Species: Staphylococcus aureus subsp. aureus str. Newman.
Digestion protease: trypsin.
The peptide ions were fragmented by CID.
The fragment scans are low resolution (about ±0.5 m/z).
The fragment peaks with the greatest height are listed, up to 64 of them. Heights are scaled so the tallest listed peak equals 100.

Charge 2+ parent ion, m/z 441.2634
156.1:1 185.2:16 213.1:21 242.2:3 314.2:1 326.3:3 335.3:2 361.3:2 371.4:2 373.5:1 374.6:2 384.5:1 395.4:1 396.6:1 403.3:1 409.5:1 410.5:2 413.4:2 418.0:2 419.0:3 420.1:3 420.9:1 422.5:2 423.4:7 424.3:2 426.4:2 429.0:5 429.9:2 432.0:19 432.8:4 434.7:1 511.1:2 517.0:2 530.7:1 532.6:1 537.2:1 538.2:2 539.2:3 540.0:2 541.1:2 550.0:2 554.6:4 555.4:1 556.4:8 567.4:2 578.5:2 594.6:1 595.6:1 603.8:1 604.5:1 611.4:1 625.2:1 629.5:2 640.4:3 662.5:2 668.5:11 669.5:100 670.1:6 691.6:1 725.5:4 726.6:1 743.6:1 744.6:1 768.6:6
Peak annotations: [(242.2, "y2"), (556.4, "y5"), (669.5, "y6"), (768.6, "y7"), (213.1, "b2"), (326.3, "b3"), (640.4, "b6"), (423.4, "b4-NH3"), (185.2, "a2"), (432.0, "prec-H2O 2+")]
Match: IVLNAESK[Label:13C(6)15N(2)] (prob. 0.98)
Modified residues: a heavy SILAC label on K8
Chemical formula: C32[13C]6H68N8[15N]2O13
Calculated mass: 880.5109 Da
Explained intensity: 63%
Cleavages seen: 4 of 7
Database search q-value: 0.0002
Protein: 4-amino-4-deoxychorismate lyase (pabC, A0A0H3KBG6)
Taxon: Staphylococcus aureus
Precursor neutral mass: 880.512 Da